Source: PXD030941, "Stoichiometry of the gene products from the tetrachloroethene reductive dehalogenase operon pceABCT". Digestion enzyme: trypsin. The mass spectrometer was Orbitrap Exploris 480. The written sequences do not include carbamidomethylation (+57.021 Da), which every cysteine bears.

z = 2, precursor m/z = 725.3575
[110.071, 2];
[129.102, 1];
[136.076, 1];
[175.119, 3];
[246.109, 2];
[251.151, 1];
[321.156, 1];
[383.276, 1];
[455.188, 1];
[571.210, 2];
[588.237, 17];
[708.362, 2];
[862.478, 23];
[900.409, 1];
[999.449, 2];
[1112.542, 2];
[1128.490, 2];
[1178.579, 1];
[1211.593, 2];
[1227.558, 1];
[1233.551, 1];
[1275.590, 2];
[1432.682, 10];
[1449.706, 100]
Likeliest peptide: RDNSDPSGLGLYR
Confidence in the match: 90%
Theoretical neutral mass: 1448.7008 Da
Intensity explained: 85%
Cleavages seen: 5 of 12
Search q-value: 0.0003
Precursor neutral mass: 1448.700 Da
Stretches of unproven order: R1-D2, N3-D5, P6-G10
Peak labels:
136.076 → immonium Y
175.119 → y1+
321.156 → y2-NH3+
571.210 → b5-NH3+
588.237 → b5+
862.478 → y8+
999.449 → b10+
1112.542 → b11+
1178.579 → y11+
1275.590 → b12+
1449.706 → parent+